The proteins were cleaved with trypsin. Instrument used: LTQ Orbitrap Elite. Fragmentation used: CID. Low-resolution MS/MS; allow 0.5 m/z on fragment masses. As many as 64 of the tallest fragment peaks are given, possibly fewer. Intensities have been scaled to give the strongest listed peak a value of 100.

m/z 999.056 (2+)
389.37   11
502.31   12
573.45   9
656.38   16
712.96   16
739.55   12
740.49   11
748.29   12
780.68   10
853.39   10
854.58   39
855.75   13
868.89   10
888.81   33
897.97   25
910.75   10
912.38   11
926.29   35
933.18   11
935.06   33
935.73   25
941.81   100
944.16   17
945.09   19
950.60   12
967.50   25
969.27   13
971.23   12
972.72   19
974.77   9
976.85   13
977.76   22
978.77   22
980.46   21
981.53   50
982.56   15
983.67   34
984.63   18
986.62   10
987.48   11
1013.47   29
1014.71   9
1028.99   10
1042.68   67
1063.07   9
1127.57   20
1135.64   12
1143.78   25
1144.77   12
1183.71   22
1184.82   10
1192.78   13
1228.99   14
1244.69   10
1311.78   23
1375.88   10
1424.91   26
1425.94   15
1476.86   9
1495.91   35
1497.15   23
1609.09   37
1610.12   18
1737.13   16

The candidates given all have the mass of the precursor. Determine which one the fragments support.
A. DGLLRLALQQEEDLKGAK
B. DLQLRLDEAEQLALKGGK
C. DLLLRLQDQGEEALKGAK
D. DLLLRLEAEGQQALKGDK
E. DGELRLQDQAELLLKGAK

Select B (DLQLRLDEAEQLALKGGK).

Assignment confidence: 99%
Identified fragments: 389.37 y4; 502.31 y5 +L; 573.45 y6 +A; 1014.71 y10; 1143.78 y11 +E; 941.81 y17++; 739.55 b6; 854.58 b7 +D; 983.67 b8 +E; 1183.71 b10 +AE; 1311.78 b11 +Q; 1424.91 b12 +L; 712.96 b12++; 1495.91 b13 +A; 1609.09 b14 +L; 1737.13 b15 +K; 926.29 b17++ +GG; 855.75 b7 isotope; 984.63 b8 isotope; 1144.77 y11 isotope; 1184.82 b10 isotope; 1425.94 b12 isotope; 1610.12 b14 isotope